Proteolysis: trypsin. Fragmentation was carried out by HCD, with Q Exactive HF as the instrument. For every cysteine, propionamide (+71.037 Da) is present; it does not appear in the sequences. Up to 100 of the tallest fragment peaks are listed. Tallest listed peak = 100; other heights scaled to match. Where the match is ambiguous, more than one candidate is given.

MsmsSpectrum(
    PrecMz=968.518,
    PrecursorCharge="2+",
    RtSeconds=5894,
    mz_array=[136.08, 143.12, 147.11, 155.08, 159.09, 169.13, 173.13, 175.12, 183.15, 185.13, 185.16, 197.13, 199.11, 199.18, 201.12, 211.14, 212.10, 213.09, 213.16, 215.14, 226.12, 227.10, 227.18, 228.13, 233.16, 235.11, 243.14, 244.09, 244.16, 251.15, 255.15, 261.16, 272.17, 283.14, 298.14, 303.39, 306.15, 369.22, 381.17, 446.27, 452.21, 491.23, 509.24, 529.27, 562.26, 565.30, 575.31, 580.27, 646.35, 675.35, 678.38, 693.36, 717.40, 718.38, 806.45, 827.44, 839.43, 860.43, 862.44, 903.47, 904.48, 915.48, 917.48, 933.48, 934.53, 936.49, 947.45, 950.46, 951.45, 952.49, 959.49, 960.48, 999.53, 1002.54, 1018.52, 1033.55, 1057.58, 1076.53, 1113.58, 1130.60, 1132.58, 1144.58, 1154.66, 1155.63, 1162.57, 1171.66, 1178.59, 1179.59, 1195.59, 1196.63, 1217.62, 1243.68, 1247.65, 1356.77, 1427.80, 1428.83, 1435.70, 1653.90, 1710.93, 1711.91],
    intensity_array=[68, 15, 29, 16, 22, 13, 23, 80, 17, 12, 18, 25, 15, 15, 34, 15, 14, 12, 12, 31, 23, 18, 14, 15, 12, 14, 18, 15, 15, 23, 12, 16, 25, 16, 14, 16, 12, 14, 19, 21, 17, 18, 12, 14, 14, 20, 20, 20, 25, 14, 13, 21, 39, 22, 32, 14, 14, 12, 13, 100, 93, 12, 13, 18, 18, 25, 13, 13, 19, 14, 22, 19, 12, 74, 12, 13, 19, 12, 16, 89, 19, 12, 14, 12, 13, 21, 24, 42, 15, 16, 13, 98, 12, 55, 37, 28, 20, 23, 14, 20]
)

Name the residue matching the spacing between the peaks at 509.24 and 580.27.
A gap of 71.03 fits alanine (A), residue mass 71.04.

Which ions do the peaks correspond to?
mz,ion
175.12,y1 +R
446.27,y4 +SAL
575.31,y5 +E
646.35,y6 +A
717.40,y7 +A
903.47,y8 +W
1002.54,y9 +V
1130.60,y10 +Q
1243.68,y11 +L
1356.77,y12 +L
1427.80,y13 +A
1653.90,y15 +PE
827.44,y15++
1710.93,y16 +G
904.48,y17++ +P
226.12,b3 +AGP
283.14,b4 +G
509.24,b6 +PE
580.27,b7 +A
693.36,b8 +L
806.45,b9 +L
1113.58,y10-NH3
491.23,b6-H2O
562.26,b7-H2O
675.35,b8-H2O
917.48,b10-NH3
255.15,a4
959.49,parent-H2O++
155.08,internal-GP
185.13,internal-AL
199.11,internal-PE-CO
199.18,internal-LL-CO
212.10,internal-GPG
227.10,internal-PE
227.18,internal-LL
228.13,internal-QV
298.14,internal-PEA
381.17,internal-PGPE
452.21,internal-PGPEA
565.30,internal-PGPEAL
159.09,imm(W)
1711.91,y16 M+1

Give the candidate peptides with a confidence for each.
AGPGPEALLQVWAAESALR, 0.99

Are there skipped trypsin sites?
No, none.